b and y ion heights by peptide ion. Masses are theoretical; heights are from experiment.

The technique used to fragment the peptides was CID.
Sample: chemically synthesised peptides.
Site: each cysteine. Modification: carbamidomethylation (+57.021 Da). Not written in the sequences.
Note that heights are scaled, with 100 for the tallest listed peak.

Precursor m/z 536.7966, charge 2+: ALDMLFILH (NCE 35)
156.077 ... 2 = y1,
185.128 ... 17 = b2,
265.160 ... 3 = y4++,
269.161 ... 8 = y2,
300.155 ... 16 = b3,
382.245 ... 34 = y3,
387.223 ... 8 = y6++,
431.196 ... 37 = b4,
444.736 ... 12 = y7++,
501.278 ... 20 = y8++,
529.313 ... 73 = y4,
544.280 ... 19 = b5,
642.397 ... 40 = y5,
691.348 ... 29 = b6,
773.438 ... 16 = y6,
804.432 ... 13 = b7,
888.465 ... 100 = y7,
917.516 ... 12 = b8

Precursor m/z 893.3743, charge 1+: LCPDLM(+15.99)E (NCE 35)
295.096 ... 2 = y2,
408.180 ... 3 = y3,
486.202 ... 2 = b4,
599.286 ... 12 = b5,
620.260 ... 100 = y5,
746.321 ... 15 = b6,
780.290 ... 2 = y6

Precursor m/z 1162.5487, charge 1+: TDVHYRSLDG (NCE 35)
772.374 ... 5 = b6,
946.474 ... 61 = y8,
972.490 ... 2 = b8,
1087.517 ... 100 = b9

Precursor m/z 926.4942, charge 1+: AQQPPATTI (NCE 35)
502.287 ... 2 = y5,
593.304 ... 6 = b6,
599.340 ... 100 = y6,
694.352 ... 22 = b7,
727.398 ... 15 = y7,
795.400 ... 13 = b8

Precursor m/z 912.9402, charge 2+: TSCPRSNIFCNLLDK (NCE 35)
262.140 ... 9 = y2,
375.224 ... 33 = y3,
446.170 ... 6 = b4,
455.229 ... 9 = y7++,
458.719 ... 6 = b8++,
488.308 ... 30 = y4,
532.253 ... 6 = b9++,
568.792 ... 15 = y9++,
602.271 ... 42 = b5,
612.308 ... 18 = y10++,
669.290 ... 30 = b11++,
689.304 ... 15 = b6,
690.359 ... 30 = y11++,
725.832 ... 76 = b12++,
738.885 ... 73 = y12++,
762.381 ... 58 = y6,
782.374 ... 24 = b13++,
803.346 ... 61 = b7,
818.900 ... 76 = y13++,
839.887 ... 70 = b14++,
862.416 ... 27 = y14++,
916.431 ... 18 = b8,
1022.534 ... 18 = y8,
1063.499 ... 100 = b9,
1136.577 ... 12 = y9,
1223.530 ... 67 = b10,
1337.573 ... 33 = b11,
1450.657 ... 70 = b12,
1476.763 ... 12 = y12,
1563.741 ... 85 = b13,
1678.768 ... 70 = b14

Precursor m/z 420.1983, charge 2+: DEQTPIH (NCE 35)
156.077 ... 3 = y1,
245.077 ... 74 = b2,
298.164 ... 23 = y5++,
362.685 ... 3 = y6++,
366.214 ... 52 = y3,
373.135 ... 29 = b3,
467.261 ... 74 = y4,
474.183 ... 35 = b4,
595.320 ... 100 = y5

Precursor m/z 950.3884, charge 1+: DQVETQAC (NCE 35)
343.161 ... 3 = b3,
378.144 ... 5 = y3,
472.204 ... 7 = b4,
479.192 ... 12 = y4,
573.251 ... 12 = b5,
608.234 ... 9 = y5,
701.310 ... 38 = b6,
707.303 ... 10 = y6,
772.347 ... 100 = b7,
835.361 ... 1 = y7